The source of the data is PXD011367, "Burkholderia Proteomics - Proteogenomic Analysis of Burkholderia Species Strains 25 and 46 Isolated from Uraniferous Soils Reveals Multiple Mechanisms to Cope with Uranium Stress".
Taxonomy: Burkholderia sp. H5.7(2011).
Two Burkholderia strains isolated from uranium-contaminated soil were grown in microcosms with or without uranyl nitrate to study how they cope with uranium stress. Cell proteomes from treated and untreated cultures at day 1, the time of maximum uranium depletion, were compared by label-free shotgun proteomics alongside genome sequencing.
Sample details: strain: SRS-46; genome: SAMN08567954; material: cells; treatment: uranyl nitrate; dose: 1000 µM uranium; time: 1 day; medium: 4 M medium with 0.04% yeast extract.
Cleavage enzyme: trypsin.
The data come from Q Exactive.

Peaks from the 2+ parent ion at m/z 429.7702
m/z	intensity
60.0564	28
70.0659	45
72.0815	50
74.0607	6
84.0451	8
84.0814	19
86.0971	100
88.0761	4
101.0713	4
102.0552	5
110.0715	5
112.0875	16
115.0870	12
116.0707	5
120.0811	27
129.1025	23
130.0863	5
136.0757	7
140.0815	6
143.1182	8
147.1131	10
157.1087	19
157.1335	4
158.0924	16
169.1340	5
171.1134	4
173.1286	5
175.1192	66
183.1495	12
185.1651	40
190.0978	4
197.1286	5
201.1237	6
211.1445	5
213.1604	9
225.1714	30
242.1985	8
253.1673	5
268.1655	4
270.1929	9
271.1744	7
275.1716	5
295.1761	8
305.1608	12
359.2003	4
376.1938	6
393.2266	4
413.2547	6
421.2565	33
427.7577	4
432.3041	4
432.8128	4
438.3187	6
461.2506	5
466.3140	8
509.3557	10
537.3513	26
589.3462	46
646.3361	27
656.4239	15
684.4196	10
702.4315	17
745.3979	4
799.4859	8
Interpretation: RIPVAFR
Estimated probability: 0.99
Modifications: none; Molecular formula: C40H67N13O8; Theoretical neutral mass: 857.5236 Da; Share of listed intensity explained: 65%; Bonds covered: 5 of 6; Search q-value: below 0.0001; Residues the ladder does not order: P3-V4
Peak identities:
60.0564	28	?
70.0659	45	Imm-P
72.0815	50	Imm-V
74.0607	6	?
84.0451	8	?
84.0814	19	?
86.0971	100	Imm-L/I
88.0761	4	?
101.0713	4	?
102.0552	5	?
110.0715	5	?
112.0875	16	Imm-R-17
115.0870	12	?
116.0707	5	?
120.0811	27	Imm-F
129.1025	23	?
130.0863	5	?
136.0757	7	?
140.0815	6	?
143.1182	8	VA-28 internal
147.1131	10	?
157.1087	19	y1-18
157.1335	4	?
158.0924	16	y1-17
169.1340	5	PV-28 internal
171.1134	4	VA internal
173.1286	5	?
175.1192	66	y1
183.1495	12	IP-28 internal
185.1651	40	?
190.0978	4	?
197.1286	5	PV internal
201.1237	6	?
211.1445	5	IP internal
213.1604	9	?
225.1714	30	?
242.1985	8	a2
253.1673	5	b2-17
268.1655	4	PVA internal
270.1929	9	b2
271.1744	7	?
275.1716	5	?
295.1761	8	y5^2
305.1608	12	y2-17
359.2003	4	?
376.1938	6	y3-17
393.2266	4	y3
413.2547	6	?
421.2565	33	parent-17^2
427.7577	4	?
432.3041	4	?
432.8128	4	?
438.3187	6	a4
461.2506	5	?
466.3140	8	b4
509.3557	10	a5
537.3513	26	b5
589.3462	46	y5
646.3361	27	?
656.4239	15	a6
684.4196	10	b6
702.4315	17	y6
745.3979	4	?
799.4859	8	?